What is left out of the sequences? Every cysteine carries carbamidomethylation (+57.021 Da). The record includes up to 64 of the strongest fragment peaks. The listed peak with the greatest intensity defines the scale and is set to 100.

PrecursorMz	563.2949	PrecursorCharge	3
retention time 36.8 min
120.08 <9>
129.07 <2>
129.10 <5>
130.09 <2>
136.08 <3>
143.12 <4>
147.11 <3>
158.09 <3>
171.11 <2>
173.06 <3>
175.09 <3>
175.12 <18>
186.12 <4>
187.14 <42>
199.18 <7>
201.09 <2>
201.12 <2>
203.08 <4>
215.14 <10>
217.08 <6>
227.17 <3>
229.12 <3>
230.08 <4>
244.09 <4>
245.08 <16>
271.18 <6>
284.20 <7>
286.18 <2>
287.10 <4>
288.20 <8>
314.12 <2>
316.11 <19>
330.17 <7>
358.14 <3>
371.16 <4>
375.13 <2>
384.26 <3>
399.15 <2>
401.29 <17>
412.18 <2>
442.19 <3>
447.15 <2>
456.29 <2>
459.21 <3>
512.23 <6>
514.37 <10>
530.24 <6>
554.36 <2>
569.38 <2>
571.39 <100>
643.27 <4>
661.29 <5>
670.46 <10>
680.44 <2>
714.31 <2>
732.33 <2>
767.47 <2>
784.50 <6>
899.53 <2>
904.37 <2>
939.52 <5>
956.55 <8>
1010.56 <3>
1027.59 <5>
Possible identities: {"TLDEAMAGDNVGLLLR": "99%"}
Explained intensity: 90%
Backbone bonds with an ion: 14 of 15
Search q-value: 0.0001
Protein match: Elongation factor Tu (tuf, B5Y989)
Residues: 276-291
Order not fixed by the main ion series: T1-L2
What each peak is: 129.07 -> AG internal, 143.12 -> GL-CO internal, 158.09 -> y1-NH3, 171.11 -> GL internal, 173.06 -> GD internal, 175.09 -> AM-CO internal, 175.12 -> y1, 187.14 -> a2, 199.18 -> LL-CO internal, 201.09 -> EA internal, 201.12 -> LD-CO internal, 203.08 -> AM internal, 215.14 -> b2, 217.08 -> DE-CO internal, 227.17 -> LL internal, 229.12 -> LD internal, 230.08 -> DN internal, 244.09 -> AGD internal, 245.08 -> DE internal, 271.18 -> y2-NH3, 284.20 -> GLL internal, 287.10 -> GDN internal, 288.20 -> y2, 316.11 -> DEA internal, 330.17 -> b3, 358.14 -> AGDN internal, 375.13 -> MAGD internal, 384.26 -> y3-NH3, 401.29 -> y3, 447.15 -> DEAM internal, 459.21 -> b4, 512.23 -> b5-H2O, 514.37 -> y4, 530.24 -> b5, 554.36 -> y5-NH3, 571.39 -> y5, 643.27 -> b6-H2O, 661.29 -> b6, 670.46 -> y6, 714.31 -> b7-H2O, 732.33 -> b7, 767.47 -> y7-NH3, 784.50 -> y7, 899.53 -> y8, 904.37 -> b9, 939.52 -> y9-NH3, 956.55 -> y9, 1010.56 -> y10-NH3, 1027.59 -> y10

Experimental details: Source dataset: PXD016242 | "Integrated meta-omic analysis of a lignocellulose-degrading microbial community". Experimental condition: organism: SEM1b microbial consortium (Ruminiclostridium thermocellum, Coprothermobacter proteolyticus, Methanothermobacter thermautotrophicus and others); material: cells from culture; medium: spruce cellulose medium; time: 18 h. Digestion of the proteins employed trypsin. Fragment spectra were generated by HCD and measured on Q Exactive.